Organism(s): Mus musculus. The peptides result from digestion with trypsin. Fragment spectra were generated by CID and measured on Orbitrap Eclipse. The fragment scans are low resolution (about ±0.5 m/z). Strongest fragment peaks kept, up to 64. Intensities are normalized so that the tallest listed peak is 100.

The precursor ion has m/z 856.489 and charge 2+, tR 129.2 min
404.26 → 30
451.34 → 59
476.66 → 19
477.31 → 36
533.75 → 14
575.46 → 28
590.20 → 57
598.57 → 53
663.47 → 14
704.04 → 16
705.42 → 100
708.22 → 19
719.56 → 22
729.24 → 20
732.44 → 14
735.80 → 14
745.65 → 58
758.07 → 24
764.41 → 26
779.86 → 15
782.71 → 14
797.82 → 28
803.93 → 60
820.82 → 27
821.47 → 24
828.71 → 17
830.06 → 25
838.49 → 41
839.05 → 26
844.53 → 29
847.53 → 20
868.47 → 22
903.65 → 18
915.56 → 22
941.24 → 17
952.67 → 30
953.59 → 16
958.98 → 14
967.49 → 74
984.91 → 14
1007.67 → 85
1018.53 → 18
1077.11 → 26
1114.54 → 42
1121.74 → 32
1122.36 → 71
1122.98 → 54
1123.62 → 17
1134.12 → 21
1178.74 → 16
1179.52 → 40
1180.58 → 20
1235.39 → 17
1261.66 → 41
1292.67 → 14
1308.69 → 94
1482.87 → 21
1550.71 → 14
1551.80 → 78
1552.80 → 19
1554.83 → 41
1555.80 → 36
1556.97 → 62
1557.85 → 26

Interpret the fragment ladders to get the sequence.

Precursor at m/z 856.489 and 2+, hence neutral mass 1710.963 Da.

Start at 19.018 (water plus a proton) and follow the y series from the C-terminus:
y1 451.34: +432.32 = K(+304.21)
y2 598.57: +147.23 = F
y3 745.65: +147.08 = F
y4 844.53: +98.88 = V
y5 1007.67: +163.14 = Y
y7 1308.69: +301.02 = a gap that could be D + W
Mass difference, last y ion to MH+: 403.28 = V with the terminal +304.21

b series (read from the N-terminus; start 1.007, a proton):
b1 404.26: +403.25 = V with the terminal +304.21
b3 705.42: +301.16 = a gap that could be D + W
b4 868.47: +163.05 = Y
b5 967.49: +99.02 = V
b6 1114.54: +147.05 = F
b7 1261.66: +147.12 = F
MH+ less water exceeds the last b ion by 432.30, corresponding to K(+304.21)

The steps fix [TMTpro]-V<gap 301.16>YVFFK[TMTpro], where a mass stands for residues that they leave open.

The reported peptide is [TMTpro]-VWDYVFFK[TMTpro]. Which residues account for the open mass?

Gap 301.16 -> WD (301.106)
Whole peptide: calculated 1710.963 Da, measured 1710.963.

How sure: confident
Fragment assignments: 404.26 = b1 | 451.34 = y1 | 598.57 = y2 | 705.42 = b3 | 745.65 = y3 | 844.53 = y4 | 847.53 = prec-H2O(2+) | 868.47 = b4 | 967.49 = b5 | 1007.67 = y5 | 1114.54 = b6 | 1261.66 = b7 | 1308.69 = y7